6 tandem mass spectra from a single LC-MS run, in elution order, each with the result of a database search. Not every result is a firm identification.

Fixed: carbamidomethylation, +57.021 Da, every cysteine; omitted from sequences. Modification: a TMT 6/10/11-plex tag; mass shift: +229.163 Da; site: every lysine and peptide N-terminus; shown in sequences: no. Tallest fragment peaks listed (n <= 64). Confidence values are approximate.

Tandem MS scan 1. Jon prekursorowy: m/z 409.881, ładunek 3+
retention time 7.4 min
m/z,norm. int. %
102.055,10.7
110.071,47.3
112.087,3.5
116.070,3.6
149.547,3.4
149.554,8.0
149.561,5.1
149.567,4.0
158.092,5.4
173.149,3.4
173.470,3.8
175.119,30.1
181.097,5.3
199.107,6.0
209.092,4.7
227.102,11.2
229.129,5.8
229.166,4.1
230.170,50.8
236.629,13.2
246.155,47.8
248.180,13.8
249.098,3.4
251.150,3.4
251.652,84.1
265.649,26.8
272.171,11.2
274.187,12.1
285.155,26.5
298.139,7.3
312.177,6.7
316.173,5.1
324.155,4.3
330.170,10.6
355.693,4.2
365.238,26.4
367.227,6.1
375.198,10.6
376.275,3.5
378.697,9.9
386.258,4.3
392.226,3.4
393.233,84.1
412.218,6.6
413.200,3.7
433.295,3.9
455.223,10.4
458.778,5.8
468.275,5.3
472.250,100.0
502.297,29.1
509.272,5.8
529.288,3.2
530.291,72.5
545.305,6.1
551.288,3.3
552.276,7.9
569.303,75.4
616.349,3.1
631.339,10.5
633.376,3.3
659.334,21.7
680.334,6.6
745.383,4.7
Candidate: YHEPPEAR, probability 0.99
Modified residues: only the fixed ones
Elemental formula: C52[13C]4H83N14[15N]O16
Monoisotopic mass: 1226.6247 Da
Bond coverage: 7 of 7
Observed mass: 1226.621 Da
Assigned peaks: 175.119 y1 +R | 246.155 y2 +A | 375.198 y3 +E | 472.250 y4 +P | 236.629 y4^2 | 569.303 y5 +P | 285.155 y5^2 | 393.233 b1 +Y | 530.291 b2 +H | 265.649 b2^2 | 659.334 b3 +E | 330.170 b3^2 | 378.697 b4^2 +P | 158.092 y1-NH3 | 229.129 y2-NH3 | 455.223 y4-NH3 | 551.288 y5-H2O | 552.276 y5-NH3 | 680.334 y6-H2O | 365.238 a1 | 502.297 a2 | 631.339 a3 | 199.107 int EP-CO | 209.092 int EP-H2O | 227.102 int EP | 298.139 int PEA | 324.155 int EPP | 102.055 immonium E | 110.071 immonium H | 112.087 immonium R-NH3 | 230.170 whole tag

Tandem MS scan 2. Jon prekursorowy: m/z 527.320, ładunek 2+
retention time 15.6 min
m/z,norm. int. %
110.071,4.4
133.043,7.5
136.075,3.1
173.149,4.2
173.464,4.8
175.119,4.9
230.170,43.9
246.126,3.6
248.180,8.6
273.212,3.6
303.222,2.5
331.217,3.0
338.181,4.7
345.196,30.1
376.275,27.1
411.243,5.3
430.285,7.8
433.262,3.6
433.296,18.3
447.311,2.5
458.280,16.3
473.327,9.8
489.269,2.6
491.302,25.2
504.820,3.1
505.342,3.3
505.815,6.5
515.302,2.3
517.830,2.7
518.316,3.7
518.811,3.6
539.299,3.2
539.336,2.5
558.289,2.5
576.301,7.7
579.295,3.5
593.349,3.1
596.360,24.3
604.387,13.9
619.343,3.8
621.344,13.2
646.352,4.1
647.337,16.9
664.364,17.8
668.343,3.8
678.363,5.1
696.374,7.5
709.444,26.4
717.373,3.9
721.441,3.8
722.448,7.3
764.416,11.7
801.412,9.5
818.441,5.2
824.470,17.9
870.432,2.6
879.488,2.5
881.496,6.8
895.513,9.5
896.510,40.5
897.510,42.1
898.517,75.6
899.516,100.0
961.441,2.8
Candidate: none found
Observed mass: 1052.625 Da

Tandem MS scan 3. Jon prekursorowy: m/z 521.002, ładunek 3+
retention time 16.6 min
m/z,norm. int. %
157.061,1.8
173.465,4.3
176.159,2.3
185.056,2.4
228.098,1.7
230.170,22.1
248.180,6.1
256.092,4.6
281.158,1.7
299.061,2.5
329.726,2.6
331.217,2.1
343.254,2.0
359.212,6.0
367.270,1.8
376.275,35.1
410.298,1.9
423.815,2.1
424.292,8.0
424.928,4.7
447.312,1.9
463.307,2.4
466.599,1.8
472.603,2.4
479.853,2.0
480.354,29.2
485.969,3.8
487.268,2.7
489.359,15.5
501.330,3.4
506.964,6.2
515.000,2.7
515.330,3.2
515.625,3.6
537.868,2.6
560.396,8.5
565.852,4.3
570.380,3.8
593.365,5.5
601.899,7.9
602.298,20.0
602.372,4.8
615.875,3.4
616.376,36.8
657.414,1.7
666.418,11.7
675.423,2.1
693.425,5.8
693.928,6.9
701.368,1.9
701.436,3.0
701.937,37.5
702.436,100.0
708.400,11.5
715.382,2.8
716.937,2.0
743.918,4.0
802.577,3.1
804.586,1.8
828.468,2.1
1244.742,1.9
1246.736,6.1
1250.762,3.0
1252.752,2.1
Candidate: EQDLLKK, probability 0.99
Modified residues: only the fixed ones
Elemental formula: C62[13C]12H128N13[15N]3O19
Monoisotopic mass: 1559.9855 Da
Bond coverage: 6 of 6
Observed mass: 1559.984 Da
Assigned peaks: 376.275 y1 +K | 367.270 y2^2 +K | 423.815 y3^2 +L | 480.354 y4^2 +L | 537.868 y5^2 +D | 601.899 y6^2 +Q | 359.212 b1 +E | 487.268 b2 +Q | 602.298 b3 +D | 715.382 b4 +L | 828.468 b5 +L | 593.365 b6^2 +K | 331.217 a1 | 515.000 p-H2O^3 | 515.330 p-NH3^3 | 230.170 whole tag

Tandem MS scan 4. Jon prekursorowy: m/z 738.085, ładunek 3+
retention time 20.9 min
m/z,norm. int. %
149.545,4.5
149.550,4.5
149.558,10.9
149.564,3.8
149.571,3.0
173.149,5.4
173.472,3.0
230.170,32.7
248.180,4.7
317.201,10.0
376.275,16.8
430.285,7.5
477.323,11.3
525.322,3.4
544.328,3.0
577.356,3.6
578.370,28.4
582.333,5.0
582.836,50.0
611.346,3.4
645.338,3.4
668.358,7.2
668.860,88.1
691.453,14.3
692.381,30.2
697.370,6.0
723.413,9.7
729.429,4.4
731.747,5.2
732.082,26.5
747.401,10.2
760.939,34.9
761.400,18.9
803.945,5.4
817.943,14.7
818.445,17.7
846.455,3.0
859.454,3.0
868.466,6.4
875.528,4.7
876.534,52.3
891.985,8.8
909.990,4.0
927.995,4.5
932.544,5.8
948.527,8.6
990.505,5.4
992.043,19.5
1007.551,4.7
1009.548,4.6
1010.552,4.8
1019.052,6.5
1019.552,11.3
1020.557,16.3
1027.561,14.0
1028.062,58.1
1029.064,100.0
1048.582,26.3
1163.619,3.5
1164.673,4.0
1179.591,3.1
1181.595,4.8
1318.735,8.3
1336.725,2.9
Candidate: no peptide assigned
Observed mass: 2211.233 Da

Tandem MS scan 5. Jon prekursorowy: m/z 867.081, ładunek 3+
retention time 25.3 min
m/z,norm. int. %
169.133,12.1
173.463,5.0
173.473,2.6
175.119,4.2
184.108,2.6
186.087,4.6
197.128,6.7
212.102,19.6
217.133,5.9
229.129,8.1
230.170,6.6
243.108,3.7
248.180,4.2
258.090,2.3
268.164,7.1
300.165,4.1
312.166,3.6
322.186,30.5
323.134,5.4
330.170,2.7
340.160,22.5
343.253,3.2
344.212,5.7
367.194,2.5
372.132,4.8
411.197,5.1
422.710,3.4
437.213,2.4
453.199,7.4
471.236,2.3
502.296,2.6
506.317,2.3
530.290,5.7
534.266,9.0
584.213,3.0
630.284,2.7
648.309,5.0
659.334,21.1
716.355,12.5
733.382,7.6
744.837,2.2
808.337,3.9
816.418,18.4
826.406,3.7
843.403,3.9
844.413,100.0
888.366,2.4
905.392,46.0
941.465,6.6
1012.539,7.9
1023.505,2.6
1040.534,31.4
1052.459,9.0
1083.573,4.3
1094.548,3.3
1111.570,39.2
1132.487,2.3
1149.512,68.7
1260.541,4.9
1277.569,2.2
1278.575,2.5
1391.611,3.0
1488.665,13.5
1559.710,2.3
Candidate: NWEGQPVAPNQPFPCNPDFR, probability 0.99
Modified residues: only the fixed ones
Elemental formula: C114[13C]4H168N31[15N]O33S
Monoisotopic mass: 2598.2277 Da
Bond coverage: 19 of 19
Observed mass: 2598.221 Da
Assigned peaks: 175.119 y1 +R | 322.186 y2 +F | 437.213 y3 +D | 534.266 y4 +P | 648.309 y5 +N | 808.337 y6 +C | 905.392 y7 +P | 453.199 y7^2 | 1052.459 y8 +F | 1149.512 y9 +P | 1277.569 y10 +Q | 1391.611 y11 +N | 1488.665 y12 +P | 744.837 y12^2 | 1559.710 y13 +A | 344.212 b1 +N | 530.290 b2 +W | 659.334 b3 +E | 716.355 b4 +G | 844.413 b5 +Q | 941.465 b6 +P | 1040.534 b7 +V | 1111.570 b8 +A | 888.366 y7-NH3 | 1132.487 y9-NH3 | 1260.541 y10-NH3 | 630.284 y10-H2O^2 | 826.406 b5-H2O | 1023.505 b7-NH3 | 1094.548 b8-NH3 | 502.296 a2 | 816.418 a5 | 1012.539 a7 | 1083.573 a8 | 169.133 int PV-CO | 184.108 int PN-CO | 186.087 int GQ | 197.128 int PV | 212.102 int PN | 243.108 int NQ | 258.090 int PC | 268.164 int PVA | 340.160 int PNQ | 372.132 int PCN | 411.197 int APNQ | 584.213 int PCNPD | 230.170 whole tag | 1278.575 y10 iso1

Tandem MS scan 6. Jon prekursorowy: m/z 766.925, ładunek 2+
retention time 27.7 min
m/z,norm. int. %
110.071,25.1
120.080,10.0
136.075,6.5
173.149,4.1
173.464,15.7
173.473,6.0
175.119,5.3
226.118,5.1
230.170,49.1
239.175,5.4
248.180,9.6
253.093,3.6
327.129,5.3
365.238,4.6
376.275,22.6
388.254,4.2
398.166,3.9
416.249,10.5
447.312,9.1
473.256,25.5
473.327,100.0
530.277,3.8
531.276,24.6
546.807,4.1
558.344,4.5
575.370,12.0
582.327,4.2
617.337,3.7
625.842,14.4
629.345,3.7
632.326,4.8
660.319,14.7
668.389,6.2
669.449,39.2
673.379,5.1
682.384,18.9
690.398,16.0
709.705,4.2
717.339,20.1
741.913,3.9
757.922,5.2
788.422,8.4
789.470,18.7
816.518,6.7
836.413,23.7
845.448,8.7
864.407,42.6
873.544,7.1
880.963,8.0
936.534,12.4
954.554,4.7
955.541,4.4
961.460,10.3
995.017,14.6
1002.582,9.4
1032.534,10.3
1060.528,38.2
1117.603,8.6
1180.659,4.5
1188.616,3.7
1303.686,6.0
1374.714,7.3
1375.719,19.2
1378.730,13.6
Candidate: WDEGFPVPK, probability 0.99
Modified residues: only the fixed ones
Elemental formula: C68[13C]8H111N13[15N]2O18
Monoisotopic mass: 1531.8441 Da
Bond coverage: 8 of 8
Observed mass: 1531.835 Da
Assigned peaks: 376.275 y1 +K | 473.327 y2 +P | 669.449 y4 +PV | 816.518 y5 +F | 873.544 y6 +G | 1002.582 y7 +E | 1117.603 y8 +D | 416.249 b1 +W | 531.276 b2 +D | 660.319 b3 +E | 717.339 b4 +G | 864.407 b5 +F | 961.460 b6 +P | 1060.528 b7 +V | 388.254 a1 | 632.326 a3 | 836.413 a5 | 1032.534 a7 | 757.922 p-H2O^2 | 120.080 immonium F | 230.170 whole tag

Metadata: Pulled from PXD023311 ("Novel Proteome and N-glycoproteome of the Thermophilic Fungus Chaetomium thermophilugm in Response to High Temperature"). In terms of species, the sample is from Thermochaetoides thermophila. The digesting enzyme was trypsin. Instrument and fragmentation method: Q Exactive Plus, HCD.